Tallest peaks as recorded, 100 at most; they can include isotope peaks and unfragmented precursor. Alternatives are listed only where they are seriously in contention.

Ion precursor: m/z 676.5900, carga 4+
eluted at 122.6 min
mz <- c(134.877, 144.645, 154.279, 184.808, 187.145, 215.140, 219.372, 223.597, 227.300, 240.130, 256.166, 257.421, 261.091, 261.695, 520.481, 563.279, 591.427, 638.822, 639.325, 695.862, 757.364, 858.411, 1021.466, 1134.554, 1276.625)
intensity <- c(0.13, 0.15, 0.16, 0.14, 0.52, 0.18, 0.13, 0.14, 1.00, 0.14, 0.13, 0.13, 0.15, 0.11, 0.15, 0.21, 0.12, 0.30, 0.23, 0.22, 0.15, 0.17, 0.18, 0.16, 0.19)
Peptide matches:
1. TLADNAGLNAMEIIAALYTGHGSGNTK (high, 90%)
Modifications: none | Theoretical neutral mass: 2702.3334 Da | Cleavages seen: 7 of 26 | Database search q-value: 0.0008 | Protein's organism: Arabidopsis thaliana | Observed mass: 2702.331 Da | Stretches of unproven order: T1-L2, A3-I14, G20-H21, G22-K27
Fragment annotation:
y_6: 563.28
y_8: 757.36
y_9: 858.41
y_10: 1021.47
y_11: 1134.55
y_13: 1276.63
y_13++: 638.82
b_2: 215.14
a_2: 187.15
int. IAA: 256.17
int. ME: 261.09
y_13++ isotope: 639.33

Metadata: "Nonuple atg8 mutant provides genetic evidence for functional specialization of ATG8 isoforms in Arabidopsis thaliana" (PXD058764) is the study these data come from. The sample was prepared from Arabidopsis thaliana. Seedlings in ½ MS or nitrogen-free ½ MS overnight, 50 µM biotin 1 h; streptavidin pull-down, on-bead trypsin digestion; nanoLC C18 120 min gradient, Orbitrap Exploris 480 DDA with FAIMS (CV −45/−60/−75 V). Recorded for this sample: strain: Col-0; material: seedlings, 7-day-old; extract: streptavidin pull-down of biotinylated proteins, on-bead trypsin digest. The digestion used trypsin. Data were collected with HCD fragmentation on Orbitrap Exploris 480.